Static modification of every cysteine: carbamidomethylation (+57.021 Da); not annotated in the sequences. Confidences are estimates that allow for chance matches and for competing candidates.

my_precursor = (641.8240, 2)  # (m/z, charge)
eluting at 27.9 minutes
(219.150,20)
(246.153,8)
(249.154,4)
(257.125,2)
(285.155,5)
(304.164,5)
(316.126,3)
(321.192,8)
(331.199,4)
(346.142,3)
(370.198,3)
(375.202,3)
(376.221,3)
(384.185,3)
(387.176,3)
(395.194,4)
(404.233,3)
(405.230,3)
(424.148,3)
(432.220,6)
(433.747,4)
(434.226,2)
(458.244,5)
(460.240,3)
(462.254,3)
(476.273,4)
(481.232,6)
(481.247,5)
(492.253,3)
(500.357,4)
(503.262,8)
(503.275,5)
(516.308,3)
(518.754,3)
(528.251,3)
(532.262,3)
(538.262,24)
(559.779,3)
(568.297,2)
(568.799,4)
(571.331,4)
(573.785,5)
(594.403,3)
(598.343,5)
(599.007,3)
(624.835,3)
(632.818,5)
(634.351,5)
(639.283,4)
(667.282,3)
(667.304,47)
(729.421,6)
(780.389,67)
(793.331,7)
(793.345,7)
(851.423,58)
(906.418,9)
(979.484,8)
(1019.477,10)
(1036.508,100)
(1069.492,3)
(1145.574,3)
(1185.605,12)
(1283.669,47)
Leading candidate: FVGQAIEYEAR
Confidence: high
Mods: none
Calculated mass: 1281.6354 Da
Mass error: -1.5 ppm
Intensity explained: 64%
Bonds covered: 9 of 10
Measured neutral mass: 1281.633 Da
Assigned peaks: {"a2": 219.150, "y2": 246.153, "int(GQA)": 257.125, "int(VGQ)": 285.155, "b3": 304.164, "y3": 375.202, "b4": 432.220, "y8-H2O²⁺": 481.247, "b5": 503.262, "y9²⁺": 518.754, "y4": 538.262, "y10-NH3²⁺": 559.779, "y10²⁺": 568.297, "b6-H2O": 598.343, "precursor-H2O²⁺": 632.818, "y5": 667.304, "y6": 780.389, "y7": 851.423, "y8": 979.484, "b9-H2O": 1019.477, "y9": 1036.508}

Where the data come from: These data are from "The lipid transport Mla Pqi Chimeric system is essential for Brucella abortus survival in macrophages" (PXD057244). The biological material was derived from Brucella abortus. Conditions of this sample: material: cell lysate; extract: Strep-tag affinity pull-down of MpcA (MagStrep XT beads). The proteins underwent trypsin digestion. MS instrument: timsTOF Pro.